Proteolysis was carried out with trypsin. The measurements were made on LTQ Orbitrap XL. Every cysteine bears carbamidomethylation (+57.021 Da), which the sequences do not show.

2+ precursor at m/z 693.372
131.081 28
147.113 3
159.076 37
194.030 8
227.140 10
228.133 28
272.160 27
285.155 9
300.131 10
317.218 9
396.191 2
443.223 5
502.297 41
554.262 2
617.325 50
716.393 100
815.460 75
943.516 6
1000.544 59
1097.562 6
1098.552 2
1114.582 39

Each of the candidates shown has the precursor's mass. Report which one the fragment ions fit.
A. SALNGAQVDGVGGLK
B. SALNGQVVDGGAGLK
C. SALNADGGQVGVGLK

Chosen: B (SALNGQVVDGGAGLK). The counts of b and y ions that match are 8 for A, 12 for B and 6 for C.

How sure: confident
Assignments: y8 716.39; y9 815.46; y11 1000.54; y7 617.33; y6 502.30; y12 1114.58; b2 159.08; a2 131.08; int(LN) 228.13; b3 272.16; int(NGQ) 300.13; y3 317.22; int(LNG) 285.16; y10 943.52; y12-NH3 1097.56; b5 443.22; y1 147.11; b6-NH3 554.26